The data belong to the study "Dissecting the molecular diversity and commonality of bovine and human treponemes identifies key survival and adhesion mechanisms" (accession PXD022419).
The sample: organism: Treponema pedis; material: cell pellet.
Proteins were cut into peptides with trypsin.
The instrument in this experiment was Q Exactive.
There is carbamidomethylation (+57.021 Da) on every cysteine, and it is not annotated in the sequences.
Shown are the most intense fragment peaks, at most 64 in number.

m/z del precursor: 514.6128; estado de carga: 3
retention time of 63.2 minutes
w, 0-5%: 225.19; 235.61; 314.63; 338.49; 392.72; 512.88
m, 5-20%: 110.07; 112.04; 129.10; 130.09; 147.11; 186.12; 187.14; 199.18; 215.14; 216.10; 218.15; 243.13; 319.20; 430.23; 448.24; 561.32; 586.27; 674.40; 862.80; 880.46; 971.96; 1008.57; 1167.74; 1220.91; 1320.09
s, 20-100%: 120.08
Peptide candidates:
* TNVFGTFTLLETAK, 0.99
PTMs: none
Calculated monoisotopic mass: 1540.8137 Da
Share of listed intensity explained: 68%
Backbone bonds with an ion: 7 of 13
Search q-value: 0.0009
Observed mass: 1540.817 Da
Matched peaks:
F immonium 120.08
b2+ 216.10
y1+ 147.11
y5+ 561.32
y1-H2O+ 129.10
y1-NH3+ 130.09
y3+ 319.20
internal TL-CO 187.14
y2+ 218.15
internal TL 215.14
internal LE 243.13
y4+ 448.24
y6+ 674.40
y4-H2O+ 430.23